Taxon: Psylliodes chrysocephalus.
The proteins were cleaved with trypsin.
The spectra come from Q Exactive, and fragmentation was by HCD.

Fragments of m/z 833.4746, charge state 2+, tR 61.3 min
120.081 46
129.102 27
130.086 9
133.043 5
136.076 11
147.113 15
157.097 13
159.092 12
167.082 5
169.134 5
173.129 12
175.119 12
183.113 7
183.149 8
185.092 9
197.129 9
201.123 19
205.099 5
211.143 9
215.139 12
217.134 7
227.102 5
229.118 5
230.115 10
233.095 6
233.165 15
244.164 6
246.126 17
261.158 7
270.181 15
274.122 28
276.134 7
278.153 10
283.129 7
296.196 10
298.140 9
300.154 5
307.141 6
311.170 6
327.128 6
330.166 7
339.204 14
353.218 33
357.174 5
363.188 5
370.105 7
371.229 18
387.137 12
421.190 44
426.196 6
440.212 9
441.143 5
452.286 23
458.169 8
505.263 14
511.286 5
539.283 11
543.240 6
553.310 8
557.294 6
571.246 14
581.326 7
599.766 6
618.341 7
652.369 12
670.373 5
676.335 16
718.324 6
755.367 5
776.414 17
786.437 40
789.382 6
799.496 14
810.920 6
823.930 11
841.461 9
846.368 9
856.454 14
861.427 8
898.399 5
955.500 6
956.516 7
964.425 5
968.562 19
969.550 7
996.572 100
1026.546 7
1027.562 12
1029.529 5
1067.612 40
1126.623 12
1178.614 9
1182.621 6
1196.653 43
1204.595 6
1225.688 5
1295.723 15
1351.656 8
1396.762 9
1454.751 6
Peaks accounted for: {"a2": 129.10, "y1-NH3": 130.09, "y1": 147.11, "b2": 157.10, "internal TAG": 230.12, "b3": 270.18, "internal EAP": 298.14, "internal VEA": 300.15, "internal TVE": 330.17, "b4-H2O": 353.22, "b4": 371.23, "b5-H2O": 452.29, "y5": 505.26, "internal PAITAG": 511.29, "b6-H2O": 581.33, "y6": 618.34, "b7-H2O": 652.37, "b7": 670.37, "y8": 786.44, "y10": 996.57, "y11": 1067.61, "y12": 1196.65, "y13": 1295.72, "y14": 1396.76}
Matches:
#1 GVLTVEAPLPAITAGEK (prob. 0.99)
Error: -0.1 ppm
Share of listed intensity explained: 39%
Bonds covered: 10 of 16
Organism: Psylliodes chrysocephalus
Observed mass: 1664.935 Da
Stretches of unproven order: G1-V2, P8-L9, P10-A11, T13-E16